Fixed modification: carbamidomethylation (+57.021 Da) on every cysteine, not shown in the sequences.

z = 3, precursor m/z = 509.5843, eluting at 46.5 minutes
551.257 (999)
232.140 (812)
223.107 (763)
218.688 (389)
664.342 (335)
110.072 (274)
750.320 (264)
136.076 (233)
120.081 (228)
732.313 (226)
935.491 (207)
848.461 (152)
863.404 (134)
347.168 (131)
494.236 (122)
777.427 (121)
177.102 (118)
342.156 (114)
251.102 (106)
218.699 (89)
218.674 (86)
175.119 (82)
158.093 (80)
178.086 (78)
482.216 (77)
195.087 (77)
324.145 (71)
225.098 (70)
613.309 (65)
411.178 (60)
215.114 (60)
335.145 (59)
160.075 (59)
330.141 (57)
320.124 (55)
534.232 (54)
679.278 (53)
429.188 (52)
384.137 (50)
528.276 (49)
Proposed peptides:
1) SYFGHSAIIGFDGR [99%]
Chemical formula: C70H99N19O20
Theoretical neutral mass: 1525.7314 Da
Termini: one end was not made by the enzyme
Stretches of unproven order: S1-Y2, F3-H5
Labelled peaks: immonium H at 110.07, immonium F at 120.08, immonium Y at 136.08, y1-NH3 at 158.09, y1 at 175.12, int. GH at 195.09, y2-NH3 at 215.11, a2 at 223.11, int. HS at 225.10, y2 at 232.14, b2 at 251.10, int. GFD at 320.12, y3-NH3 at 330.14, int. FGH at 342.16, y3 at 347.17, int. FGHS at 429.19, y4 at 494.24, y5-NH3 at 534.23, y5 at 551.26, y6 at 664.34, b6 at 679.28, b7-H2O at 732.31, b7 at 750.32, y7 at 777.43, y8 at 848.46, b8 at 863.40, y9 at 935.49

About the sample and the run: The protease used was trypsin. Spectra were recorded on Q Exactive using HCD fragmentation.